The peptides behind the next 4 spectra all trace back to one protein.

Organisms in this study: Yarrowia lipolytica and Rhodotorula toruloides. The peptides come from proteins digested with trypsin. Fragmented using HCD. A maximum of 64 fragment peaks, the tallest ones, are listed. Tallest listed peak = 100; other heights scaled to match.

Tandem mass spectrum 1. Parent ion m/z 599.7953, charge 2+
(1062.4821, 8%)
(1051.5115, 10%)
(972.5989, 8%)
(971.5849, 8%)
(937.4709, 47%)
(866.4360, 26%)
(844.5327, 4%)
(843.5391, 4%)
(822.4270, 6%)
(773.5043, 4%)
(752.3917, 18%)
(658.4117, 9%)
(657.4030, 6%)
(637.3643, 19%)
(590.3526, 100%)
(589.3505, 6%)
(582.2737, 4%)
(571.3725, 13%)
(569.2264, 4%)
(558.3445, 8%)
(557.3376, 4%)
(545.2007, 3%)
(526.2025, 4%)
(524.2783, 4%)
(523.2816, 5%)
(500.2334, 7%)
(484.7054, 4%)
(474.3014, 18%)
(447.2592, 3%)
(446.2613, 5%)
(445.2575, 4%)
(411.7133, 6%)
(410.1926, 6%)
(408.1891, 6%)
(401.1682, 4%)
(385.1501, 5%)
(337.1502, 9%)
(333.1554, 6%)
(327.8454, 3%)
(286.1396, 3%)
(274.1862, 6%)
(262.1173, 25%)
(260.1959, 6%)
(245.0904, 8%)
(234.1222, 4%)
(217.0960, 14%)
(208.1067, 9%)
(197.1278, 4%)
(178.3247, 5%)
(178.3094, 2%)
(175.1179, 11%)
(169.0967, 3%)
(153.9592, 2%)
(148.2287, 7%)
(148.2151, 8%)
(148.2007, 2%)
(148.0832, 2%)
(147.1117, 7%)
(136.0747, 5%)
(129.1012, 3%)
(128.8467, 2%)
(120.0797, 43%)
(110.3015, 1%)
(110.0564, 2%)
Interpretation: FNANDYSIVR (confidence 99%)
Assigned peaks: 937.47 y8, 120.08 Imm-F, 866.44 y7, 262.12 b2, 637.36 y5, 474.30 y4, 752.39 y6, 175.12 y1, 1051.51 y9, 245.09 b2-NH3, 333.16 b3, 274.19 y2, 136.07 Imm-Y, 234.12 a2, 545.20 b5-NH3

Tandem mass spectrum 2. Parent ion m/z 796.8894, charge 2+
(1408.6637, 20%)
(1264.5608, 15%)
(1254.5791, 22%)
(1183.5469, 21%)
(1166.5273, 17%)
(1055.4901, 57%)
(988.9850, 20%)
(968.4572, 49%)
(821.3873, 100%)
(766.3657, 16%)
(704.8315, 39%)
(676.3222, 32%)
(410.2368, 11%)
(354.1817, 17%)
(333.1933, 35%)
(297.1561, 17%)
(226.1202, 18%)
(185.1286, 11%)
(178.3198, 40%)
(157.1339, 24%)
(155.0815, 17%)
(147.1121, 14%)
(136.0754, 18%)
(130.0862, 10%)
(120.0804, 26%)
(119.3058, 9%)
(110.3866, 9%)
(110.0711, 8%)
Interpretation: ALGPAQSFPFDEWK (confidence 99%)
Assigned peaks: 821.39 y6, 1055.49 y8, 968.46 y7, 704.83 y12^2, 333.19 y2, 676.32 y11^2, 120.08 Imm-F, 157.13 a2, 1254.58 y10, 1183.55 y9, 1408.66 y12, 226.12 GPA internal, 297.16 PAQ internal, 1166.53 y9-NH3, 155.08 GP internal, 147.11 y1, 410.24 b5, 185.13 b2, 130.09 y1-NH3

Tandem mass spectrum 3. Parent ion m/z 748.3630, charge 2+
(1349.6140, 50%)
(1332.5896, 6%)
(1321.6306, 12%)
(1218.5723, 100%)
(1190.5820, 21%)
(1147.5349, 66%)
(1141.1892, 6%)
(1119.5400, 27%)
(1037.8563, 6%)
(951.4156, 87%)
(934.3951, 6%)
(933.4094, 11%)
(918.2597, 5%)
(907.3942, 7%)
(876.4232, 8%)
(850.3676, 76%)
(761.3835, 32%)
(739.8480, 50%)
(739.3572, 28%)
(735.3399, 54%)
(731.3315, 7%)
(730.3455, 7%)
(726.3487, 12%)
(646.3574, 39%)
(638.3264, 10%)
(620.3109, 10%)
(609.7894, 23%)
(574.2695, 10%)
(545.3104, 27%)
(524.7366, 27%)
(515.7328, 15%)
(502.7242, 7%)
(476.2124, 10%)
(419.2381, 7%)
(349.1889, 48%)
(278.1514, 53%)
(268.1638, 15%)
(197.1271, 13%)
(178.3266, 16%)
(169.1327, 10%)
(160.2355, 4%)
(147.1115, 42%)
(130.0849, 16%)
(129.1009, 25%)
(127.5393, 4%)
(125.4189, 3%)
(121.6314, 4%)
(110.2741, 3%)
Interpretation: RVYSNN[Deamidated]DTPVAMK (confidence 99%)
Assigned peaks: 1218.57 b11, 951.42 b8, 850.37 b7, 1147.53 b10, 735.34 b6, 278.15 y2, 1349.61 b12, 739.85 prec-NH3^2, 349.19 y3, 147.11 y1, 646.36 y6, 761.38 y7, 739.36 prec-H2O^2, 524.74 b9^2, 1119.54 a10, 545.31 y5, 129.10 y1-H2O, 609.79 b11^2, 1190.58 a11, 130.08 y1-NH3, 515.73 b9-H2O^2, 268.16 PVA internal, 197.13 PV internal, 933.41 b8-H2O, 476.21 b8^2, 574.27 b10^2, 620.31 b5, 169.13 PV-CO internal, 419.24 b3, 934.40 b8-NH3, 1332.59 b12-NH3

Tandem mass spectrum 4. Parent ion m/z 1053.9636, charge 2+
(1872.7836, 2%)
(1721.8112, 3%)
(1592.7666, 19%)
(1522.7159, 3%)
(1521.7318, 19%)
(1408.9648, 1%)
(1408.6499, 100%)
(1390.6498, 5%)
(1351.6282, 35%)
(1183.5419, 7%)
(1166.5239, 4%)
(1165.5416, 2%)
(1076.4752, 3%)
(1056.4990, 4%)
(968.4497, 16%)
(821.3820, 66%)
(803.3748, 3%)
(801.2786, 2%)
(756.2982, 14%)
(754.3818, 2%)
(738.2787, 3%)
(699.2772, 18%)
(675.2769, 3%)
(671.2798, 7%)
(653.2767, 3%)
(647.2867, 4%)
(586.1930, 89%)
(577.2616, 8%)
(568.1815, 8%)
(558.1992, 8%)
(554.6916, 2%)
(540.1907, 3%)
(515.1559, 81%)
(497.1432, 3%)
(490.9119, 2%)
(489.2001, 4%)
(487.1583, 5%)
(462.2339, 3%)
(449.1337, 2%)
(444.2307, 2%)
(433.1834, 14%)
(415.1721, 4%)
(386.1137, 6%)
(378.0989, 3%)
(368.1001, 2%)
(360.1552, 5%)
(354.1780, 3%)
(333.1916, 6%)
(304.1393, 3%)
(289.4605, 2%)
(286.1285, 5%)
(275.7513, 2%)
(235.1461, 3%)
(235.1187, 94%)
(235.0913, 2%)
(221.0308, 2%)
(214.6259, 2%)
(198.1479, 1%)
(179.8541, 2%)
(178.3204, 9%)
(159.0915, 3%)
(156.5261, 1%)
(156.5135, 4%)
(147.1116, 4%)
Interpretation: HPC[Trioxidation]EALGPAQSFPFDEWK (confidence 90%)
Assigned peaks: 1408.65 y12, 235.12 b2, 586.19 b5, 515.16 b4, 821.38 y6, 1351.63 y11, 1521.73 y13, 1592.77 y14, 699.28 b6, 968.45 y7, 756.30 b7, 568.18 b5-H2O, 558.20 a5, 577.26 y4, 671.28 a6, 1183.54 y9, 333.19 y2, 386.11 b3, 1390.65 y12-H2O, 360.16 PFD internal, 487.16 a4, 489.20 PFDE internal, 147.11 y1, 1166.52 y9-NH3, 803.37 y6-H2O, 462.23 y3, 675.28 PFDEW internal, 378.10 PC[Trioxidation]E internal, 354.18 GPAQ internal, 738.28 b7-H2O, 159.09 Imm-W, 497.14 b4-H2O, 1721.81 y15, 1165.54 y9-H2O, 368.10 b3-H2O, 449.13 PC[Trioxidation]EA internal

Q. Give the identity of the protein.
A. Elongation factor 1-gamma 1 (FGENESH: predicted gene_11.40, A0A0K3CL51, Rhodotorula toruloides).

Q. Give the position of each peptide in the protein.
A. HPCEALGPAQSFPFDEWK (255-272), ALGPAQSFPFDEWK (259-272), RVYSNNDTPVAMK (273-285), FNANDYSIVR (291-300).

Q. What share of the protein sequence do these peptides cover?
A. The peptides include 41 of the 408 residues of the protein (10%).